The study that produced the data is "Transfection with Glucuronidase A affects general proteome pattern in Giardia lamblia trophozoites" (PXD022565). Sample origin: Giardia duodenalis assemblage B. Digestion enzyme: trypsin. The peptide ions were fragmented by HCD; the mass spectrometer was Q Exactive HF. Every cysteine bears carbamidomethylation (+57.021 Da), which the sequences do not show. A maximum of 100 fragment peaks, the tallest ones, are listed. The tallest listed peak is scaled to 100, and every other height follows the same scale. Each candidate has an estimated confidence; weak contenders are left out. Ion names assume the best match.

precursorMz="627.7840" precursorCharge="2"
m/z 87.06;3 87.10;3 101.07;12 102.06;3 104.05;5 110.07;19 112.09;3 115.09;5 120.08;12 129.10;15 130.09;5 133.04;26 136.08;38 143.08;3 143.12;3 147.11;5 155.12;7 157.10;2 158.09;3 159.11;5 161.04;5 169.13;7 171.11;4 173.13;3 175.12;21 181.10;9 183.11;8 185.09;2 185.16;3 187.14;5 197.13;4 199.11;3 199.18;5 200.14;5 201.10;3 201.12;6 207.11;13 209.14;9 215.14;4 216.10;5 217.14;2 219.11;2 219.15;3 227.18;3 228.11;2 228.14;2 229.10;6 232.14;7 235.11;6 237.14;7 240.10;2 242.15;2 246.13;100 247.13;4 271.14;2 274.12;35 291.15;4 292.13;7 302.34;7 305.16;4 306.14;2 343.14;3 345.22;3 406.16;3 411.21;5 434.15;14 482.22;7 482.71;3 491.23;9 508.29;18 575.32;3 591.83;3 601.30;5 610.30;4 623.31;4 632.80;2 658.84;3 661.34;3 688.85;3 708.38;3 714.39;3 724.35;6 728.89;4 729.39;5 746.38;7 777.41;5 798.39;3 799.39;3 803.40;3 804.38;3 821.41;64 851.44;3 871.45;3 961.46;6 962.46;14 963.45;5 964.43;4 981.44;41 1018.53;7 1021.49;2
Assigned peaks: 246.13 a(2), 821.41 y(7), 981.44 y(8), 136.08 imm(Y), 274.12 b(2), 133.04 a(1), 175.12 y(1), 508.29 y(4), 434.15 b(3), 181.10 internal PT-H2O, 491.23 y(8)^2, 232.14 y(2), 482.22 y(8)-H2O^2, 411.21 y(7)^2, 171.11 internal IG, 623.31 y(5), 964.43 y(8)-NH3, 345.22 y(3), 406.16 a(3), 803.40 y(7)-H2O, 482.71 y(8)-NH3^2, 804.38 y(7)-NH3, 199.11 internal PT, 143.12 internal IG-CO, 112.09 imm(R-NH3), 158.09 y(1)-NH3
Proposed sequence: CICPTDYIGR (0.99)
Mods: only the fixed ones | Theoretical neutral mass: 1253.5533 Da | Precursor mass error: +0.1 ppm | Matched intensity: 54% | Backbone bonds with an ion: 7 of 9 | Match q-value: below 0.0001 | Order not fixed by the main ion series: C1-I2, P4-T5